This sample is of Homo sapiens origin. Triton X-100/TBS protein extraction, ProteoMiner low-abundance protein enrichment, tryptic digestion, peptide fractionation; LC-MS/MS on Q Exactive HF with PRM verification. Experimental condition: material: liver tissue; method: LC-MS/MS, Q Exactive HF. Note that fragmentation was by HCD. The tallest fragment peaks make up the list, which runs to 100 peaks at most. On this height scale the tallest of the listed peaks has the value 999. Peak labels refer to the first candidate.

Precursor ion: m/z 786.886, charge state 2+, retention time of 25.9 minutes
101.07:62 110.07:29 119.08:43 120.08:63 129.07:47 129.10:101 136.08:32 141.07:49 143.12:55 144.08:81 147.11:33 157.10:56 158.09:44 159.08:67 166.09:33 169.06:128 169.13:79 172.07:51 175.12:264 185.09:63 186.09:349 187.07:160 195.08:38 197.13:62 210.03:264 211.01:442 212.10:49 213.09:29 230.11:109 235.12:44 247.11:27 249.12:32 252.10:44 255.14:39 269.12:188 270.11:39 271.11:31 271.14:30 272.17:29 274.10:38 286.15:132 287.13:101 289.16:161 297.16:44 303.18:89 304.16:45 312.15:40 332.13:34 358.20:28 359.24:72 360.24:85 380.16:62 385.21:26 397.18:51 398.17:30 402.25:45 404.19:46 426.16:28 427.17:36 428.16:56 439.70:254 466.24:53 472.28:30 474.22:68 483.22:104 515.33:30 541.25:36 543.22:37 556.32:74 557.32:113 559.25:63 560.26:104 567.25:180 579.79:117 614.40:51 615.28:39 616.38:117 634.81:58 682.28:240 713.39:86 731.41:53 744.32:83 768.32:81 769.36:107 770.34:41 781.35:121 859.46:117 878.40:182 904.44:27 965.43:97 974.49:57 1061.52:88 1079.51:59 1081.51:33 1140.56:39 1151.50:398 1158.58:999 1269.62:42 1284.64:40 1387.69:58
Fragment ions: 175.12: y1 | 303.18: y2 | 402.25: y3 | 515.33: y4 | 616.38: y5 | 731.41: y6 | 859.46: y7 | 974.49: y8 | 1061.52: y9 | 1158.58: y10 | 579.79: y10^2+ | 1387.69: y12 | 186.09: b2 | 287.13: b3 | 286.15: y2-NH3 | 1140.56: y10-H2O | 1269.62: y11-NH3 | 634.81: y11-H2O^2+ | 169.06: b2-NH3 | 269.12: b3-H2O | 270.11: b3-NH3 | 397.18: b4-H2O | 398.17: b4-NH3 | 158.09: a2 | 101.07: immonium Q
Top hit: GQTQPSDQDTLVQR (very strong, 99%)
Mods: none; Elemental formula: C63H105N21O26; Matched intensity: 36%; Backbone bonds with an ion: 12 of 13; Protein: PDZ and LIM domain protein 5 (PDLIM5, Q96HC4); Location: 394-407; Species: Homo sapiens; Precursor neutral mass: 1571.757 Da; Order not fixed by the main ion series: G1-Q2